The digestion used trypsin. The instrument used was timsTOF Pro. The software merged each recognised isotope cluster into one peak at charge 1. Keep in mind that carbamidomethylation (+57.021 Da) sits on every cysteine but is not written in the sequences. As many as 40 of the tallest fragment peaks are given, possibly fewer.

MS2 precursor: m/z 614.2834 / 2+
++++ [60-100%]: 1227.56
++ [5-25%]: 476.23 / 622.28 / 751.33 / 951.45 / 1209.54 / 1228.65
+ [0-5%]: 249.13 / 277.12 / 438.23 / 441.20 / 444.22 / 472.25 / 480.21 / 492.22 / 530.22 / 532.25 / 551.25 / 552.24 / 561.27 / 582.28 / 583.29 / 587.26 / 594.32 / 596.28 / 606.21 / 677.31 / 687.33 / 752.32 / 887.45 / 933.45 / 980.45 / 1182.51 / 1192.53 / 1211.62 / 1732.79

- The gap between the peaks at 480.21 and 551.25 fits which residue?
  Observed 71.04, residue mass 71.04, matched to alanine (A).

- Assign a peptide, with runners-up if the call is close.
  FEK[Lactyl]EAAEM[Oxidation]GK, 90%

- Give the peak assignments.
  1227.56 is precursor; 951.45 is y8; 476.23 is y8^2; 751.33 is y7; 622.28 is y6; 480.21 is y4; 277.12 is b2; 677.31 is b5; 687.33 is y7-CH4SO; 249.13 is a2; 582.28 is precursor-CH4SO^2; 887.45 is y8-CH4SO; 551.25 is y5; 933.45 is y8-H2O

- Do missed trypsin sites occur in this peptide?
  Missed sites: 0.

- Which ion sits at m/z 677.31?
  mz=677.31; ion=b5; description=the first 5 residues (FEKEA), charge 1+

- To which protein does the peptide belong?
  Elongation factor 1-alpha 1 (Eef1a1, P10126), residues 42 to 51; number of other genes with the same peptide: 1.

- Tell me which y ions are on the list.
  y4, y5, y6, y7 and y8.